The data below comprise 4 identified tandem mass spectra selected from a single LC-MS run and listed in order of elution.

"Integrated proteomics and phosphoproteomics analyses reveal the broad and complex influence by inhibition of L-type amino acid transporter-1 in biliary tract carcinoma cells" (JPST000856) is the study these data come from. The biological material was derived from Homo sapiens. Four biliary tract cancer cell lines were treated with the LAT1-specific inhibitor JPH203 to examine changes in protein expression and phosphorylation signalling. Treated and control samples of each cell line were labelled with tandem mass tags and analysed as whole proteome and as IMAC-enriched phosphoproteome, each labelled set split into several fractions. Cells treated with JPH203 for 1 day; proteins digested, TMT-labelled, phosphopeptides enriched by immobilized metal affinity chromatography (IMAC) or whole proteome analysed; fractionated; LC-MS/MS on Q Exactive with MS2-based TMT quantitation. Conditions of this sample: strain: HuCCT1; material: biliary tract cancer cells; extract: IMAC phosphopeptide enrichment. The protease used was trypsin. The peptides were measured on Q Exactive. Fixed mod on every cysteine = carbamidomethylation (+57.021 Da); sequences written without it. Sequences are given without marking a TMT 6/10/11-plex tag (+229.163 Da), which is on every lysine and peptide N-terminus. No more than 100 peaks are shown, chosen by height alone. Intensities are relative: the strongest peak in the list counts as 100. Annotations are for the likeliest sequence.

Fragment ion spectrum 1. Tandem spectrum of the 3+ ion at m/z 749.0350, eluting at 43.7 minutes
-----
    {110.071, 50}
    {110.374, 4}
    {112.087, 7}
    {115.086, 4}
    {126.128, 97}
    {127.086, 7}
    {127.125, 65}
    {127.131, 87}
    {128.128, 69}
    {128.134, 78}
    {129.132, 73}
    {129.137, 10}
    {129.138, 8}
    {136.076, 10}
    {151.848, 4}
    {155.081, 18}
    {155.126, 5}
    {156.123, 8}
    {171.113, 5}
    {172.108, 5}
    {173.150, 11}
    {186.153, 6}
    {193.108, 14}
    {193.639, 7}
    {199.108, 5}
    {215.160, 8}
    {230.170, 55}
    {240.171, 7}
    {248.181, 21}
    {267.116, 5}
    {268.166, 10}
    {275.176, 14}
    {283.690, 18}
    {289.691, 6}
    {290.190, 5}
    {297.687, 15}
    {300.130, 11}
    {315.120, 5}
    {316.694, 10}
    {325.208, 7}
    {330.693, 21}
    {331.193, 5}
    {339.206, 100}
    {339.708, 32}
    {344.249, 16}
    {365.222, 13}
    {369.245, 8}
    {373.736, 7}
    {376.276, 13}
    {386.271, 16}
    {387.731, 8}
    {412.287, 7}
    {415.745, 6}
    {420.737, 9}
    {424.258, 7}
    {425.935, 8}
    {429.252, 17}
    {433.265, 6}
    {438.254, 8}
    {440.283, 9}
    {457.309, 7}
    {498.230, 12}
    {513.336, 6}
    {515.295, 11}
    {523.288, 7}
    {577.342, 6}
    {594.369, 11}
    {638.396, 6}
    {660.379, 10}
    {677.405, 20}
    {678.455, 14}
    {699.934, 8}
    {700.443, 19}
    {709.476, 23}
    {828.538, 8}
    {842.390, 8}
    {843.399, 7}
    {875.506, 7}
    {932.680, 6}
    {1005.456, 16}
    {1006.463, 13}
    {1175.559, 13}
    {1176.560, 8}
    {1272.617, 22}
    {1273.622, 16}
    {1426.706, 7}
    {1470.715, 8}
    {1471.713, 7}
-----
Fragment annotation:
y3 +HSG	300.13
y5 +PT	498.23
y8 +MGR	842.39
y9 +Y	1005.46
y11 +GI	1175.56
y12 +P	1272.62
y14 +PT	1470.72
b1 +R	386.27
b1(2+)	193.64
b2 +A	457.31
b3 +H	594.37
b3(2+)	297.69
b2-NH3	440.28
b3-NH3	577.34
b4-H3PO4	677.41
b4-H3PO4(2+)	339.21
b5-H3PO4(2+)	387.73
b6-H3PO4	875.51
b6-H3PO4(2+)	438.25
b8-H3PO4(2+)	515.30
int PG-CO	127.09
int PG	155.08
int GI	171.11
int PT	199.11
int PGI	268.17
H immonium	110.07
R-NH3 immonium	112.09
Y immonium	136.08
intact tag	230.17
reporter	126.13
reporter	127.13
reporter	127.13
reporter	128.13
reporter	128.13
reporter	129.13
reporter	129.14
reporter	129.14
b4-H3PO4(2+)+i	339.71
y8+i	843.40
y9+i	1006.46
y11+i	1176.56
y12+i	1273.62
y14+i	1471.71
Candidate peptides:
#1 RAHT(ph)PTPGIYMGRPTHSG (confidence 99%)
Modifications: phosphorylation on T4; Organism: Homo sapiens

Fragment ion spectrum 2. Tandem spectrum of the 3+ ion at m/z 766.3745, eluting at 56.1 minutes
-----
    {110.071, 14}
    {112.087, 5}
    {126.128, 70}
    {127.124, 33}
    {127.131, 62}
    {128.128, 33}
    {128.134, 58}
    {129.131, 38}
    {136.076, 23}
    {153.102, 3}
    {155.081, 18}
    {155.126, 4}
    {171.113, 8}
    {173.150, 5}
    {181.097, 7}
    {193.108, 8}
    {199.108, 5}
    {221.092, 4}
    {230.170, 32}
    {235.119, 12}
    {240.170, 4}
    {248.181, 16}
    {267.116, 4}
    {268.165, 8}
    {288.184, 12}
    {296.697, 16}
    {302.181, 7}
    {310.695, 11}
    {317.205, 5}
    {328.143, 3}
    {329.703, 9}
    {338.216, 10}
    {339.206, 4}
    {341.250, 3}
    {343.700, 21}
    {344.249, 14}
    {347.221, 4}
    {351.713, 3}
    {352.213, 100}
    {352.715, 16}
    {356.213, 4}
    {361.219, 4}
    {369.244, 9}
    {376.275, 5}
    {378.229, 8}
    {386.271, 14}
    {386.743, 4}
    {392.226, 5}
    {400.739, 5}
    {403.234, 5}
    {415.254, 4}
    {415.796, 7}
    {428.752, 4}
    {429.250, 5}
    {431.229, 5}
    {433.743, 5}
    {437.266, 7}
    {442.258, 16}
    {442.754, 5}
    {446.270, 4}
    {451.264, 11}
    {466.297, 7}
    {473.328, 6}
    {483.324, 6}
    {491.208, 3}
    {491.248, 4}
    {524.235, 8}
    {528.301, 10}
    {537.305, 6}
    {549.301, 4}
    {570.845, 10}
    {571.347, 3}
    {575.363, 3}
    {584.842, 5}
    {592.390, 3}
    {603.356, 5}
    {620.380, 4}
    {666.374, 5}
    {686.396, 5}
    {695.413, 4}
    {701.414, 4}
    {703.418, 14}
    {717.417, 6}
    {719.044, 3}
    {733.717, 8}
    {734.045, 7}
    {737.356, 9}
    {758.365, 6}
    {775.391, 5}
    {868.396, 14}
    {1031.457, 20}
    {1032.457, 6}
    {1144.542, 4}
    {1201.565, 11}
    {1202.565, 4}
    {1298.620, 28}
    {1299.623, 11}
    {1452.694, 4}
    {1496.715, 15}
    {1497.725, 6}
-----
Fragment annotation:
y5	524.24
y7 +GR	737.36
y8 +M	868.40
y9 +Y	1031.46
y10 +I	1144.54
y11 +G	1201.57
y12 +P	1298.62
y14 +PT	1496.72
b1 +R	386.27
b2 +P	483.32
b3 +H	620.38
b3(2+)	310.70
b2-NH3	466.30
b3-NH3	603.36
b3-NH3(2+)	302.18
b4-H3PO4	703.42
b4-H3PO4(2+)	352.21
b5-H3PO4(2+)	400.74
b6-H3PO4(2+)	451.26
b6-H2O(2+)	491.25
b8-H3PO4(2+)	528.30
b9-H3PO4(2+)	584.84
b10-H3PO4(2+)	666.37
a3	592.39
p-H3PO4(3+)	733.72
int PG	155.08
int GI	171.11
int PT-H2O	181.10
int PT	199.11
int YG	221.09
int PH	235.12
int PGI	268.17
int PGIY	431.23
H immonium	110.07
R-NH3 immonium	112.09
Y immonium	136.08
intact tag	230.17
reporter	126.13
reporter	127.12
reporter	127.13
reporter	128.13
reporter	128.13
reporter	129.13
b4-H3PO4(2+)+i	352.72
p-H3PO4(3+)+i	734.05
y9+i	1032.46
y11+i	1202.57
y12+i	1299.62
y14+i	1497.73
Candidate peptides:
#1 RPHT(ph)PTPGIYMGRPTYGS (confidence 99%)
Modifications: phosphorylation on T4; Organism: Homo sapiens

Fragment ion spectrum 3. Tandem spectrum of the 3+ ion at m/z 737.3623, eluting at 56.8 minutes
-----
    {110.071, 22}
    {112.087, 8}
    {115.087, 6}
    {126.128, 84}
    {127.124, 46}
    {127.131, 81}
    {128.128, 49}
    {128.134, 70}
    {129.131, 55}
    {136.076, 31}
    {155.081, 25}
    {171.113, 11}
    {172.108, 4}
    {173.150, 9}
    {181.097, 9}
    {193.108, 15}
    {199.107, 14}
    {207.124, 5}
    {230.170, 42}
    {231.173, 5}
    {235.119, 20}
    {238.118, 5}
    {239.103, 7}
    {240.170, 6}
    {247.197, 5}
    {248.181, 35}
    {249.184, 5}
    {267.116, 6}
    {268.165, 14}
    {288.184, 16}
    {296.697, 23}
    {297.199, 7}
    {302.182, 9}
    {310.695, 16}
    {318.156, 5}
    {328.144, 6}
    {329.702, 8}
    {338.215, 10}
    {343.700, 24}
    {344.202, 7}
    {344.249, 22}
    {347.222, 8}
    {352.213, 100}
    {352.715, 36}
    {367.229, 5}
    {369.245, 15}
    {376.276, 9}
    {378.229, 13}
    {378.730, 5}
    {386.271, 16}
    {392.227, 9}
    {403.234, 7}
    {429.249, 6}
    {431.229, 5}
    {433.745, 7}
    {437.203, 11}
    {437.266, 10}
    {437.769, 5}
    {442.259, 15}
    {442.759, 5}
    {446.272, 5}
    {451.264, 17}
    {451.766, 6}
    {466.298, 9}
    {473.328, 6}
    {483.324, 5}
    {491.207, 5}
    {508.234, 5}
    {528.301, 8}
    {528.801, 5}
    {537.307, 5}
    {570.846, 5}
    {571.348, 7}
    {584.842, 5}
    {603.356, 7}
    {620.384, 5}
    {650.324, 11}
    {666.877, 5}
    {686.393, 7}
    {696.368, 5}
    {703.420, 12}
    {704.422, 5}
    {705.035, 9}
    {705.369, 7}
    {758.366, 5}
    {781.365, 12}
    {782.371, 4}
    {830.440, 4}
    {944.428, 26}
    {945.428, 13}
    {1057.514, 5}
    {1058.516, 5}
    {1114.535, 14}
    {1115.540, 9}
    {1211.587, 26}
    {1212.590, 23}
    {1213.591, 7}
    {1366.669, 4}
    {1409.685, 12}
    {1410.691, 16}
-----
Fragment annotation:
y2 +YG	239.10
y4 +PT	437.20
y6 +GR	650.32
y7 +M	781.37
y8 +Y	944.43
y9 +I	1057.51
y10 +G	1114.54
y11 +P	1211.59
y13 +PT	1409.69
b1 +R	386.27
b2 +P	483.32
b3 +H	620.38
b3(2+)	310.70
b2-NH3	466.30
b3-NH3	603.36
b3-NH3(2+)	302.18
b4-H3PO4	703.42
b4-H3PO4(2+)	352.21
b6-H3PO4(2+)	451.26
b8-H3PO4(2+)	528.30
b9-H3PO4(2+)	584.84
int PGI	268.17
int PGIY	431.23
int YMGR	508.23
H immonium	110.07
R-NH3 immonium	112.09
Y immonium	136.08
intact tag	230.17
reporter	126.13
reporter	127.12
reporter	127.13
reporter	128.13
reporter	128.13
reporter	129.13
intact tag+i	231.17
b4-H3PO4(2+)+i	352.72
b6-H3PO4(2+)+i	451.77
b8-H3PO4(2+)+i	528.80
b4-H3PO4+i	704.42
y7+i	782.37
y8+i	945.43
y9+i	1058.52
y10+i	1115.54
y11+i	1212.59
y11+2i	1213.59
y13+i	1410.69
Candidate peptides:
#1 RPHT(ph)PTPGIYMGRPTYG (confidence 99%)
Modifications: phosphorylation on T4; Organism: Homo sapiens

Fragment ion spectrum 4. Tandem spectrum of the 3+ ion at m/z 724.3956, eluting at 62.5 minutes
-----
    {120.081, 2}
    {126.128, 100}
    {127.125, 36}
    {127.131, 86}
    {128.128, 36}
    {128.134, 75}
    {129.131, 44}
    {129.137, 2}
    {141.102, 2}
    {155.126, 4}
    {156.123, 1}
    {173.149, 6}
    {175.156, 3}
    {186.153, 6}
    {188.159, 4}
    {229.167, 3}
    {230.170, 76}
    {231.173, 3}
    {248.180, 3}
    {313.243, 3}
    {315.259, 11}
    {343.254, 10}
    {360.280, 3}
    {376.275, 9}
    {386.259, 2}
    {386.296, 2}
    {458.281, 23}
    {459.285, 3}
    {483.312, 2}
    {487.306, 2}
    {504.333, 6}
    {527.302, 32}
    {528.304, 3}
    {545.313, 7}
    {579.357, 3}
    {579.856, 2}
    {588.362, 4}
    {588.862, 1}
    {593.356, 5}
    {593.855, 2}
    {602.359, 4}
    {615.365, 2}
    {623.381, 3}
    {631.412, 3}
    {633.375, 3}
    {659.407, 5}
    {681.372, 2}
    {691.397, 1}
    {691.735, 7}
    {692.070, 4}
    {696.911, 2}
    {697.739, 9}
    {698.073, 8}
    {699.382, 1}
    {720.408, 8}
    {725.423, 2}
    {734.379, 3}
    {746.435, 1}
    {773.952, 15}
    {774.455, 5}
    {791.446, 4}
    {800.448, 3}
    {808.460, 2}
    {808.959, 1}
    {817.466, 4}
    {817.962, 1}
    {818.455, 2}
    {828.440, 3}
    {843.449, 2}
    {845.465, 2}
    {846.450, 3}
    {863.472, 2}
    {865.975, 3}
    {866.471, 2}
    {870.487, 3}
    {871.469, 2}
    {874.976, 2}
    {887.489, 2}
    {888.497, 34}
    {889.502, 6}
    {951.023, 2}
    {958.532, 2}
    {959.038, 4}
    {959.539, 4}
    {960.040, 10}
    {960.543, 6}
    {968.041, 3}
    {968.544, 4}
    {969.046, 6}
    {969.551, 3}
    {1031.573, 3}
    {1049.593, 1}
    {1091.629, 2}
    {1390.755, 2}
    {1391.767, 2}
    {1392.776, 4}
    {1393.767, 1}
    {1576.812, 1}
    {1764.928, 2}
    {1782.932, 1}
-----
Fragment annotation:
y1 +K	376.28
y2 +Q	504.33
y3 +Q(deam)	633.38
b1 +I	343.25
b2 +D	458.28
b3 +S	545.31
b5 +PG	699.38
b6 +F	846.45
b7(2+) +K	602.36
y2-NH3	487.31
y3-H2O	615.37
y6-H3PO4	870.49
y11-H3PO4(2+)	808.46
y12-H3PO4(2+)	865.98
b3-H2O	527.30
b5-H2O	681.37
b6-H2O	828.44
b7-H2O(2+)	593.36
a1	315.26
a6	818.46
p-H3PO4(3+)	691.74
int PGFK	659.41
F immonium	120.08
intact tag	230.17
reporter	126.13
reporter	127.13
reporter	127.13
reporter	128.13
reporter	128.13
reporter	129.13
reporter	129.14
intact tag+i	231.17
b2+i	459.29
b3-H2O+i	528.30
b7-H2O(2+)+i	593.86
p-H3PO4(3+)+i	692.07
y11-H3PO4(2+)+i	808.96
y12-H3PO4(2+)+i	866.47
Candidate peptides:
#1 IDSPGFKPAS(ph)Q(deam)QK (confidence 90%)
Modifications: phosphorylation on S10 and deamidation on Q11; Organism: Homo sapiens